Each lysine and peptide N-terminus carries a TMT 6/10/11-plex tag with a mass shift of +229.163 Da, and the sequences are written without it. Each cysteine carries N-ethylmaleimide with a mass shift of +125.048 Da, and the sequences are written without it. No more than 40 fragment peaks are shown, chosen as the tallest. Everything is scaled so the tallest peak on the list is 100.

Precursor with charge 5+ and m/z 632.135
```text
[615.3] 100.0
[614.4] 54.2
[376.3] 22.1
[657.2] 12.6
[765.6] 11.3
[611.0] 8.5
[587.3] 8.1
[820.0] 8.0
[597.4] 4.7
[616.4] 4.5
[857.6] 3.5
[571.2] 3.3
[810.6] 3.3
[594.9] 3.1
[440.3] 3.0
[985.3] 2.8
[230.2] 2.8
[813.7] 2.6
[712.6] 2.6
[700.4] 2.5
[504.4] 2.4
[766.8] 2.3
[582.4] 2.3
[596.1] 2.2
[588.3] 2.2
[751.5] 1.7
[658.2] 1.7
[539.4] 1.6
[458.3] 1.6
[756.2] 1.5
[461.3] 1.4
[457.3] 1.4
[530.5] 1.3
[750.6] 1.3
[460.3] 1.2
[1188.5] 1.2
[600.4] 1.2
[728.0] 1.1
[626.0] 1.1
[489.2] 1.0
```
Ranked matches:
  AAPIHEQTLYKEEPCYIFHQR [99%]
Calculated mass: 3155.6268 Da
Intensity explained: 40%
Backbone bonds with an ion: 9 of 20
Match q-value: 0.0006
Source protein: Large ribosomal subunit protein mL37 (Mrpl37, Q921S7)
Position in protein: 90-110
Taxon: Mus musculus
Neutral mass: 3155.639 Da
Order not shown by the fragments: A1-I4, E6-K11, P14-C15, H19-R21
Peaks accounted for:
| m/z | ion |
|---|---|
| 440.3 | y3 |
| 571.2 | b11+++ |
| 582.4 | b4 |
| 587.3 | y4 |
| 588.3 | y4 isotope |
| 594.9 | y8++ |
| 614.4 | b12+++ |
| 657.2 | b13+++ |
| 700.4 | y5 |
| 765.6 | b15+++ |
| 813.7 | y16+++ |
| 820.0 | b16+++ |
| 857.6 | b17+++ |
| 985.3 | b13++ |

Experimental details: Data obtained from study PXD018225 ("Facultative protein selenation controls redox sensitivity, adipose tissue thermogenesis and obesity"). Sample species: Mus musculus. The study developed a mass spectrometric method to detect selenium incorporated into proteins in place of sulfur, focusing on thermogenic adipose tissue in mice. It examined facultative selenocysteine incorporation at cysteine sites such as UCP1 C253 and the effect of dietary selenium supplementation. Protein digestion was performed with trypsin. Tandem mass spectra were obtained on LTQ Orbitrap Velos by means of CID fragmentation. Fragment masses are of low resolution, good to about 0.5 m/z.